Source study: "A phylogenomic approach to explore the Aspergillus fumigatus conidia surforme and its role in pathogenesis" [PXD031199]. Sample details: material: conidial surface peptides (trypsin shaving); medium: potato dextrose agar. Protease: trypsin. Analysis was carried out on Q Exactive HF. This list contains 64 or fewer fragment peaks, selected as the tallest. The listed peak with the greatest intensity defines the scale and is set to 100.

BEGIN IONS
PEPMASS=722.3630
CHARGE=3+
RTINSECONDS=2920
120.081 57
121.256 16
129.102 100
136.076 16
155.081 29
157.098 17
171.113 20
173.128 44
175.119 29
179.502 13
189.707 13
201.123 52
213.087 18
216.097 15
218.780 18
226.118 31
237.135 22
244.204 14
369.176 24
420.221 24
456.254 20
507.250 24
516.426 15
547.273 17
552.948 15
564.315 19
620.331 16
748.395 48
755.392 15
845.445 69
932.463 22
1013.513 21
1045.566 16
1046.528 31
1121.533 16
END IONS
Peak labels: 175.119 y1; 420.221 y4; 507.250 y5; 620.331 y6; 748.395 y8; 845.445 y9; 932.463 y10; 1045.566 y11; 564.315 y12-NH3++; 226.118 internal PGA; 120.081 imm. F
Peptide call: KTFDPETDSVLSPGALSGTSR (good, 90%)
Theoretical neutral mass: 2164.0648 Da | Explained intensity: 38% | Backbone bonds with an ion: 8 of 20 | Neutral mass: 2164.067 Da